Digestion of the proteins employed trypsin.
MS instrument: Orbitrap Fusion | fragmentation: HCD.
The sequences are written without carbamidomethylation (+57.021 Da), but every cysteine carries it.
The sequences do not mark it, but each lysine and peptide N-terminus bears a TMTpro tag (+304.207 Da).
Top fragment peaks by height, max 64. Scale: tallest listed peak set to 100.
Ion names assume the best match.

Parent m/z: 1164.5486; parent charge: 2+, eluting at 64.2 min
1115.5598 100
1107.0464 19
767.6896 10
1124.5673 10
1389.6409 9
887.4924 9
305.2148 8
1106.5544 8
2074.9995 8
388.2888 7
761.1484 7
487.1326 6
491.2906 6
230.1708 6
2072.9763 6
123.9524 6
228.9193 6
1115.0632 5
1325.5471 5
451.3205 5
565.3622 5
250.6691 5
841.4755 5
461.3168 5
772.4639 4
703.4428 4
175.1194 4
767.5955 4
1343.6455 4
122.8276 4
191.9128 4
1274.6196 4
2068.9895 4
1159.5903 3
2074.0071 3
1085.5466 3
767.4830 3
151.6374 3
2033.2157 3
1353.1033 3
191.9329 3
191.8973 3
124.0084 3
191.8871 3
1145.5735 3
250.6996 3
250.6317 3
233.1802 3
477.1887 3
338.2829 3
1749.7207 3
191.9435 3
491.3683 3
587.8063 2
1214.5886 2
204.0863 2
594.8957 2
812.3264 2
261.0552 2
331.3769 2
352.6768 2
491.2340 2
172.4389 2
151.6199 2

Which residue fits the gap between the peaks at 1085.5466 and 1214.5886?
The gap amounts to 129.0420; the matching residue is glutamate (E) at residue mass 129.0426.

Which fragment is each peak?
451.3205 y1 +K; 565.3622 y2 +N; 841.4755 y4 +FE; 1085.5466 y6 +ED; 1214.5886 y7 +E; 461.3168 b1 +R; 703.4428 b3 +IE; 772.4639 b4-H3PO4; 887.4924 b5-H3PO4; 1145.5735 b7-H3PO4; 1274.6196 b8-H3PO4; 1389.6409 b9-H3PO4; 1115.5598 prec-H3PO4 2+; 305.2148 cleaved tag

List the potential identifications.
RIES[+79.9663]DEEEDFENK
Confidence: high

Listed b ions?
b1 and b3.